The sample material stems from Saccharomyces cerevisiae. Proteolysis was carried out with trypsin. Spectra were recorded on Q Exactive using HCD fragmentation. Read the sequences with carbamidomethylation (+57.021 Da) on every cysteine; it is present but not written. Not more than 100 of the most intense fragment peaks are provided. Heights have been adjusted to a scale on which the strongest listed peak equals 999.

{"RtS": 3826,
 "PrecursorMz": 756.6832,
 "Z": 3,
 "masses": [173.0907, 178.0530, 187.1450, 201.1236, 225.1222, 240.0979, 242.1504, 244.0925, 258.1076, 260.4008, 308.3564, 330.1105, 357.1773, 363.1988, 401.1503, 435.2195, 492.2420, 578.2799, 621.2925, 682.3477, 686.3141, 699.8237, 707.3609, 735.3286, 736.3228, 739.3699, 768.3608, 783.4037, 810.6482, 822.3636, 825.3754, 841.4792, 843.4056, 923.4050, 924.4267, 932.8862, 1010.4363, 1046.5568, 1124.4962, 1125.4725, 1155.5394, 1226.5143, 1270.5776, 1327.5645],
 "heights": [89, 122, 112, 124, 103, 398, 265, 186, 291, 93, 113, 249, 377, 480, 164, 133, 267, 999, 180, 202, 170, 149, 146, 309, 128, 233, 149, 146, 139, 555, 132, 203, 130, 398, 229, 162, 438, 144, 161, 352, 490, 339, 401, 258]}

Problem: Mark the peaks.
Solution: 363.20 = y3 +TSR, 492.24 = y4 +E, 621.29 = y5 +E, 735.33 = y6 +N, 822.36 = y7 +S, 923.41 = y8 +T, 1010.44 = y9 +S, 1125.47 = y10 +N(deam), 1226.51 = y11 +T, 1327.56 = y12 +T, 258.11 = b2 +EQ, 686.31 = b6, 240.10 = b2-H2O, 768.36 = b7-NH3, 825.38 = b8-NH3, 924.43 = b9-NH3, 201.12 = IS internal, 242.15 = QI internal, 244.09 = NE internal

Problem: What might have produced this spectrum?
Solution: EQISNNVGVTTN(deam)STSNEETSR [very high]

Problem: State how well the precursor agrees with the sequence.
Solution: With a calculated m/z of 756.6789, the error comes to +5.7 ppm.

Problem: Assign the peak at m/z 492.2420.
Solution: For m/z 492.2420, the assignment is y4: the last 4 residues (ETSR), charge 1+.